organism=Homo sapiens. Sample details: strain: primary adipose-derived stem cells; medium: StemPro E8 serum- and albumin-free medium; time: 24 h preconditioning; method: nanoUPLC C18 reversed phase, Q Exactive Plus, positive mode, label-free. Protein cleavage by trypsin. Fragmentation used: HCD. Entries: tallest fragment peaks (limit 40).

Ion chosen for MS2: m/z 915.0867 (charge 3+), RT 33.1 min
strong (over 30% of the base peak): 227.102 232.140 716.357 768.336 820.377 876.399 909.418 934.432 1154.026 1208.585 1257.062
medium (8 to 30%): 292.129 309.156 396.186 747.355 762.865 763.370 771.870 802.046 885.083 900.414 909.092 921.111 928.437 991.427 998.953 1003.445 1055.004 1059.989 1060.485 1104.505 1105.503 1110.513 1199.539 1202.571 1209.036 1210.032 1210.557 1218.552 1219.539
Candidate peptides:
  AGYQSTLTRTEC(cam)RDIDEC(cam)LQNGR - fairly high, 90%
Precursor neutral mass: 2742.238 Da; Order not shown by the fragments: A1-Y3, Q4-E11, C12-R13, C18-Q20, G22-R23
Ions assigned: {"934.432": "b16 2+", "876.399": "y7", "909.418": "precursor-NH3 3+", "232.140": "y2", "768.336": "y12 2+", "1154.026": "y19-NH3 2+", "820.377": "b14 2+", "1208.585": "b11", "292.129": "b3", "909.092": "precursor-H2O 3+", "991.427": "y8", "747.355": "y6", "1105.503": "y9 M+1", "998.953": "b17 2+", "1104.505": "y9", "1199.539": "b20 2+", "1060.485": "y17-NH3 2+ M+1", "1219.539": "y10", "1110.513": "y18-NH3 2+", "1003.445": "y16-NH3 2+", "1059.989": "y17-NH3 2+", "762.865": "b13 2+"}